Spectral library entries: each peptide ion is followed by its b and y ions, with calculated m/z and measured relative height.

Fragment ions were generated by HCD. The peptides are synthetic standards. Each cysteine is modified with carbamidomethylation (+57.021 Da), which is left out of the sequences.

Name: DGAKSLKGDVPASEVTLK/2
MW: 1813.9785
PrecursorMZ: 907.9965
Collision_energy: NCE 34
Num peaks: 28
147.113 78 y1
173.056 24 b2
244.093 20 b3
260.197 48 y2
361.245 82 y3
372.188 28 b4
459.220 66 b5
460.313 42 y4
534.788 7 b11 2+
572.304 43 b6
589.356 8 y5
613.822 12 b13 2+
676.388 20 y6
678.344 26 b14 2+
700.399 11 b7
727.878 10 b15 2+
757.420 9 b8
778.402 7 b16 2+
786.454 9 y15 2+
844.477 100 y8
850.483 13 y17 2+
872.447 30 b9
943.546 36 y9
971.516 56 b10
1058.573 15 y10
1115.594 50 y11
1139.605 10 b12
1243.689 32 y12

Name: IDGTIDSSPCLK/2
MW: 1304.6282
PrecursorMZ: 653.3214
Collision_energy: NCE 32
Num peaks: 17
147.113 7 y1
229.118 52 b2
260.197 7 y2
286.140 20 b3
387.187 25 b4
420.228 7 y3
460.231 2 y8 2+
500.271 2 b5
517.280 88 y4
604.312 22 y5
691.344 50 y6
789.362 3 b8
806.371 100 y7
919.455 47 y8
1020.503 7 y9
1077.525 33 y10
1192.551 28 y11

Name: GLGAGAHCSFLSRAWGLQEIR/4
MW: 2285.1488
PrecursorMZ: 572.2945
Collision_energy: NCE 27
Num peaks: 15
171.113 11 b2
228.134 3 b3
288.203 3 y2
545.304 1 y4
608.333 1 y10 2+
620.649 5 y15 3+
644.328 1 y16 3+
663.336 9 y17 3+
664.875 2 y11 2+
687.015 6 y18 3+
706.022 100 y19 3+
738.410 1 y12 2+
781.926 3 y13 2+
861.941 4 y14 2+
930.470 2 y15 2+

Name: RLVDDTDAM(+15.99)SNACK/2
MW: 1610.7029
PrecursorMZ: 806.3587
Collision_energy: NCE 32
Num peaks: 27
147.113 24 y1
270.192 4 b2
307.143 100 y2
369.261 11 b3
378.181 43 y3
443.717 9 b8 2+
484.288 72 b4
492.223 17 y4
517.235 15 b9 2+
560.751 4 b10 2+
579.255 25 y5
599.315 72 b5
653.291 21 b12 2+
700.362 8 b6
797.328 46 y7
815.389 90 b7
886.427 49 b8
912.355 3 y8
1013.403 18 y9
1033.462 32 b9
1120.494 7 b10
1128.430 17 y10
1234.537 17 b11
1243.457 5 y11
1305.574 29 b12
1342.525 4 y12
1465.605 11 b13

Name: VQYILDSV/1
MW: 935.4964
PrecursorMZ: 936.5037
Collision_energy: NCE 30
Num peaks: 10
118.086 1 y1
205.118 12 y2
228.134 67 b2
391.198 100 b3
504.282 57 b4
546.313 9 y5
617.366 8 b5
709.377 1 y6
732.393 3 b6
819.425 2 b7

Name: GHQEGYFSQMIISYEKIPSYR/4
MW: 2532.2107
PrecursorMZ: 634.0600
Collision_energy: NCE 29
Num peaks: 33
175.119 16 y1
195.088 12 b2
261.637 9 y4 2+
323.146 9 b3
410.175 9 b7 2+
425.214 2 y3
452.189 9 b4
453.691 7 b8 2+
509.210 16 b5
517.720 7 b9 2+
522.267 91 y4
528.280 9 y8 2+
571.796 47 y9 2+
572.299 26 y14 3+
583.240 5 b10 2+
621.322 9 y15 3+
628.338 100 y10 2+
635.351 21 y5
672.274 67 b6
684.880 65 y11 2+
750.400 86 y12 2+
763.446 19 y6
814.429 30 y13 2+
819.342 30 b7
857.945 40 y14 2+
892.489 14 y7
906.374 9 b8
931.479 7 y15 2+
1034.433 16 b9
1055.552 9 y8
1142.584 28 y9
1165.473 7 b10
1255.668 9 y10